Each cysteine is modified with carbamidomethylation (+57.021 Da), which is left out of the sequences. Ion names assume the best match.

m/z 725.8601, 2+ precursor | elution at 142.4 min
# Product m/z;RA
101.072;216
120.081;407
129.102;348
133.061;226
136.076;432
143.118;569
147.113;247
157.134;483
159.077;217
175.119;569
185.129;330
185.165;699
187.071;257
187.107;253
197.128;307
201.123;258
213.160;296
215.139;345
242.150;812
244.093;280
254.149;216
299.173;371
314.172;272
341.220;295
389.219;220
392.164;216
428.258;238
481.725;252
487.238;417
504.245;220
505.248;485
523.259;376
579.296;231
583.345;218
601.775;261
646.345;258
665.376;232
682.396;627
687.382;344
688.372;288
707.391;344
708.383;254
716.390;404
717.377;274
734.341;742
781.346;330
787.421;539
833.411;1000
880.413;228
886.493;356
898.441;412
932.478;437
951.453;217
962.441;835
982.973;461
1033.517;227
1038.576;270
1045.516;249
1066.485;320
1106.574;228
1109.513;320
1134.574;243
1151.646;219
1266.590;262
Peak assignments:
y1: 175.119
y6: 781.346
y7: 880.413
y8: 951.453
y9: 1066.485
y11: 1266.590
b2: 185.129
b3-H2O: 254.149
a2: 157.134
Q immonium: 101.072
Y immonium: 136.076
Peptide candidates:
  AISLDAVQAYDER - 90%
Modified residues: none
Chemical formula: C62H99N17O23
Precursor error: -3.0 ppm
Share of listed intensity explained: 16%
Residues whose order the peaks leave open: A1-I2, S3-L4, Q8-E12

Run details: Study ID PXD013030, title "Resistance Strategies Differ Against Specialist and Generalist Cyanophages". Sample conditions: organism: Synechococcus; treatment: uninfected. The protease here was trypsin. Tandem mass spectra were obtained on Q Exactive by means of HCD fragmentation.